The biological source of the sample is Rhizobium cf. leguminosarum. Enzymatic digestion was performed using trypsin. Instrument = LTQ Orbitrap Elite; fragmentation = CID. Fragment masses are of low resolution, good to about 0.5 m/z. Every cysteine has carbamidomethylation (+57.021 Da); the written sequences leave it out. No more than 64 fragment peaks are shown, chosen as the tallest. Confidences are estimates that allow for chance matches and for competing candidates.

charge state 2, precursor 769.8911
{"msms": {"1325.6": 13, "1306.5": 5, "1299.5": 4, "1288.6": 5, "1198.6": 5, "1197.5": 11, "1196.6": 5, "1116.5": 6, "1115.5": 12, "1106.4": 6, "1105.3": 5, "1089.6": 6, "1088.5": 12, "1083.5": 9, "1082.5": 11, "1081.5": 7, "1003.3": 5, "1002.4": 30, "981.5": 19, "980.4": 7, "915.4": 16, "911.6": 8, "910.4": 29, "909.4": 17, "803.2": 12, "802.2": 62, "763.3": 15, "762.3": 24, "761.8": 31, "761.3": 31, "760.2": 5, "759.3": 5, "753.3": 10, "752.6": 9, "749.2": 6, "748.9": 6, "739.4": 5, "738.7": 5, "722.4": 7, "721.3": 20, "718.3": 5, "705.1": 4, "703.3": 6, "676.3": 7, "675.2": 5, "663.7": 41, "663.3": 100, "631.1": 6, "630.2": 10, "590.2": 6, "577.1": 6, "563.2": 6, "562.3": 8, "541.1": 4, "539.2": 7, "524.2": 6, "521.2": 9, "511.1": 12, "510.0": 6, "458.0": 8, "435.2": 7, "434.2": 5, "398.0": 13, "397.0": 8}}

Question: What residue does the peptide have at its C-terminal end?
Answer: It is lysine (K).

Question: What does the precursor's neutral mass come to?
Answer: Neutral mass: 1537.768 Da; formula: (m/z − 1.00728) × 2.

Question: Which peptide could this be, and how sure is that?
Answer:
1. VGDADTAFSIQSISK | 99%

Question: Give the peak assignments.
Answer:
- 434.2: y4
- 458.0: b5
- 541.1: b6-H2O
- 562.3: y5
- 630.2: b7
- 675.2: y6
- 759.3: b8-H2O
- 761.8: p-NH3 2+
- 909.4: y8
- 980.4: y9
- 1081.5: y10
- 1088.5: b11-NH3
- 1089.6: b11-NH3 13C
- 1105.3: b11
- 1196.6: y11
- 1288.6: b13-NH3